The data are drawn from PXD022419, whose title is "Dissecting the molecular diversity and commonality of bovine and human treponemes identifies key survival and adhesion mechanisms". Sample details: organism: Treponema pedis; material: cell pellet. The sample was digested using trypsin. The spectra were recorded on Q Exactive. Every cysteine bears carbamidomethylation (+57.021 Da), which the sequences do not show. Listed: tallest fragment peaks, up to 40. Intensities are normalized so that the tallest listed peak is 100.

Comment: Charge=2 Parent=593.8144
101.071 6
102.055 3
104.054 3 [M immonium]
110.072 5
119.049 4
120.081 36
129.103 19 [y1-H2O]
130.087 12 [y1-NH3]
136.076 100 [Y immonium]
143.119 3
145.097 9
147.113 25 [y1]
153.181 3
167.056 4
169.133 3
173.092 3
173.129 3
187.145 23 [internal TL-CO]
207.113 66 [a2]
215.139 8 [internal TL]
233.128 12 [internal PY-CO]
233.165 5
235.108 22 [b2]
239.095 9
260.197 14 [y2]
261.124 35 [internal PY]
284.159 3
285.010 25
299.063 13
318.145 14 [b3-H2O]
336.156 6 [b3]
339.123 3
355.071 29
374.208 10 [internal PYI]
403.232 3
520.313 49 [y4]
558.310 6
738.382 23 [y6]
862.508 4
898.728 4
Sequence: AYTLSMPYIK
Estimated confidence: very strong, 99%
Chemical formula: C56H87N11O15S
Monoisotopic mass: 1185.6104 Da
Error: +3.3 ppm
Explained intensity: 71%
Bond coverage: 6 of 9
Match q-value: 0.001
From protein: Amino acid ABC transporter amino acid-binding protein (TPE_0549, S5ZSH8)
Position in protein: 130-139
Measured neutral mass: 1185.614 Da